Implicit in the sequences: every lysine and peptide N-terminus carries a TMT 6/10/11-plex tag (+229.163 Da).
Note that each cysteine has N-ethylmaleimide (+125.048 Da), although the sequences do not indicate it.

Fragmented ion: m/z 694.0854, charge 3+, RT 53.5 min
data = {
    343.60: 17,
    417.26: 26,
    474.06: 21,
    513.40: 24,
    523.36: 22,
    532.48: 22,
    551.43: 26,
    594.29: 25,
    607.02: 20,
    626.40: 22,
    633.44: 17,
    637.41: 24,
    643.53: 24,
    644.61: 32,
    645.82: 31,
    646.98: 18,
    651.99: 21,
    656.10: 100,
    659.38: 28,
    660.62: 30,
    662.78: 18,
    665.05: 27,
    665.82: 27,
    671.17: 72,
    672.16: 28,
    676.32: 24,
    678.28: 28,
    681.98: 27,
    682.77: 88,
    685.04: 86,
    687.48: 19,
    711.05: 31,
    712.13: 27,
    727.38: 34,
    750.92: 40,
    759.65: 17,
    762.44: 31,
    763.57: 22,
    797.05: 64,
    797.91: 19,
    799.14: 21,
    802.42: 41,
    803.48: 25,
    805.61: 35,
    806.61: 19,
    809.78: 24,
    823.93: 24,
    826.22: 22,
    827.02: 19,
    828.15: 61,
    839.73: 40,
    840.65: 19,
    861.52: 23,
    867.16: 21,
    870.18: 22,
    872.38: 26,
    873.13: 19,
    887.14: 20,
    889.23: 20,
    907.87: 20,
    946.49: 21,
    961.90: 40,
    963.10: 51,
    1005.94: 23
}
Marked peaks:
ion	m/z
y5	660.62
y9	946.49
b3²⁺	417.26
b10²⁺	711.05
a3	805.61
Hits:
1) KVFLSTTGGAWVISR - highly likely, 90%
Mods: only the fixed ones
Molecular formula: C91[13C]8H160N22[15N]2O24
Mass error: +4.7 ppm
Bonds covered: 3 of 14
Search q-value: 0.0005
Protein: Flavin-containing monooxygenase 1 (Fmo1, P50285)
Order not fixed by the main ion series: K1-F3, L4-T6, T7-A10, W11-R15

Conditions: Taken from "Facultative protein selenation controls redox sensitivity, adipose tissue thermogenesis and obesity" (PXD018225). The biological source of the sample is Mus musculus. The proteins underwent trypsin digestion. Fragmentation was carried out by CID, with LTQ Orbitrap Velos as the instrument. Fragment m/z values are accurate only to about 0.5.